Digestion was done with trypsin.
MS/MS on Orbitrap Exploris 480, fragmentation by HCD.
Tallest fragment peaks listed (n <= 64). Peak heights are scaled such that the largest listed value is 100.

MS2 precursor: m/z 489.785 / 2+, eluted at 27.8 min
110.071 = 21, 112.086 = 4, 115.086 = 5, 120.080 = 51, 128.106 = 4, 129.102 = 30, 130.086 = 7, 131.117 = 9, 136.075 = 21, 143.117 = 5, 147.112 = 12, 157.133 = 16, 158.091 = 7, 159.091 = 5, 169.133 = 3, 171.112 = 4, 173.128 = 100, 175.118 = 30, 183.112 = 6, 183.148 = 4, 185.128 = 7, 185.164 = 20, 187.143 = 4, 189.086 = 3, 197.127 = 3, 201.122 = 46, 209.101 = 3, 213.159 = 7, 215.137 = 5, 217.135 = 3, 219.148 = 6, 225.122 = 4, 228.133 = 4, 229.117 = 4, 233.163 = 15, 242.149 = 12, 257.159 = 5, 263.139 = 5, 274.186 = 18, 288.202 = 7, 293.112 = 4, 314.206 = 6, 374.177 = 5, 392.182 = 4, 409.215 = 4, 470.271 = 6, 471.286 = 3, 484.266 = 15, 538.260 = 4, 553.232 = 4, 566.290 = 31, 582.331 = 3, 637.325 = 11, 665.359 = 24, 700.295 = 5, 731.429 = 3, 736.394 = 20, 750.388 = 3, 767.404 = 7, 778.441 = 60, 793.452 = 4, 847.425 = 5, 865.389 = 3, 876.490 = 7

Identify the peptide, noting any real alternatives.
TVLVYEVR (0.98)

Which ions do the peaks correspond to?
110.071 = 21 n/a, 112.086 = 4 R-NH3 immonium, 115.086 = 5 n/a, 120.080 = 51 n/a, 128.106 = 4 n/a, 129.102 = 30 n/a, 130.086 = 7 n/a, 131.117 = 9 n/a, 136.075 = 21 Y immonium, 143.117 = 5 n/a, 147.112 = 12 n/a, 157.133 = 16 n/a, 158.091 = 7 y(1)-NH3, 159.091 = 5 n/a, 169.133 = 3 n/a, 171.112 = 4 n/a, 173.128 = 100 a(2), 175.118 = 30 y(1), 183.112 = 6 b(2)-H2O, 183.148 = 4 n/a, 185.128 = 7 n/a, 185.164 = 20 internal VL-CO, 187.143 = 4 n/a, 189.086 = 3 n/a, 197.127 = 3 n/a, 201.122 = 46 b(2), 209.101 = 3 n/a, 213.159 = 7 internal VL, 215.137 = 5 n/a, 217.135 = 3 n/a, 219.148 = 6 n/a, 225.122 = 4 n/a, 228.133 = 4 n/a, 229.117 = 4 internal EV, 233.163 = 15 n/a, 242.149 = 12 n/a, 257.159 = 5 y(2)-NH3, 263.139 = 5 internal VY, 274.186 = 18 y(2), 288.202 = 7 n/a, 293.112 = 4 internal YE, 314.206 = 6 b(3), 374.177 = 5 n/a, 392.182 = 4 internal VYE, 409.215 = 4 n/a, 470.271 = 6 n/a, 471.286 = 3 n/a, 484.266 = 15 n/a, 538.260 = 4 n/a, 553.232 = 4 n/a, 566.290 = 31 y(4), 582.331 = 3 n/a, 637.325 = 11 n/a, 665.359 = 24 y(5), 700.295 = 5 n/a, 731.429 = 3 n/a, 736.394 = 20 n/a, 750.388 = 3 n/a, 767.404 = 7 n/a, 778.441 = 60 y(6), 793.452 = 4 n/a, 847.425 = 5 n/a, 865.389 = 3 n/a, 876.490 = 7 n/a